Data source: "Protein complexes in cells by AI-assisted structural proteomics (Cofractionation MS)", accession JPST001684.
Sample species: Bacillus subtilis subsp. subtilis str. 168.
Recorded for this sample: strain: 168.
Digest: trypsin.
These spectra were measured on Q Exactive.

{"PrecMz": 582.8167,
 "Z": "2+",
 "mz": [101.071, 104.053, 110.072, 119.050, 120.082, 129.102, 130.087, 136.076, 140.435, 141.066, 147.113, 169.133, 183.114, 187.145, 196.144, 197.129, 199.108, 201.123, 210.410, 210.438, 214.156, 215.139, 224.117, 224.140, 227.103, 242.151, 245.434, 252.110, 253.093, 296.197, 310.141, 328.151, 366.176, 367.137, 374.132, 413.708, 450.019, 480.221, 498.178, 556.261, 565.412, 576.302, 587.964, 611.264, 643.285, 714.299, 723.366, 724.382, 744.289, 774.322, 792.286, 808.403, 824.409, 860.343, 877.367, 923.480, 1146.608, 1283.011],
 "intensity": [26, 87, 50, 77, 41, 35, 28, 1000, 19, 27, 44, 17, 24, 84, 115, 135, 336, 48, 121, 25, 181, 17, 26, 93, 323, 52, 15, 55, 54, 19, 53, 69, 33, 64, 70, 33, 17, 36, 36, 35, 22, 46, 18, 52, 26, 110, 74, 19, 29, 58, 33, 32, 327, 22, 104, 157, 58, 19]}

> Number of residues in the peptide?
Length: 10 residues.

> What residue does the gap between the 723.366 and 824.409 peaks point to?
The spacing comes out at 101.043. That corresponds to threonine (T), residue mass 101.048.

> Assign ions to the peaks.
| m/z | ion |
|---|---|
| 147.113 | y1 +K |
| 576.302 | y5 |
| 723.366 | y6 +F |
| 824.409 | y7 +T |
| 923.480 | y8 +V |
| 242.151 | b2 +QL |
| 129.102 | y1-H2O |
| 130.087 | y1-NH3 |
| 224.140 | b2-H2O |
| 101.071 | a1 |
| 214.156 | a2 |
| 120.082 | Imm-F |

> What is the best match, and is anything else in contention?
QLVTFDQSVK, high

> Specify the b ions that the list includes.
b2.

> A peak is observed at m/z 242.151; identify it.
At m/z 242.151 the ion is b2, which denotes the first 2 residues (QL), charge 1+.

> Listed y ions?
y1, y5, y6, y7 and y8.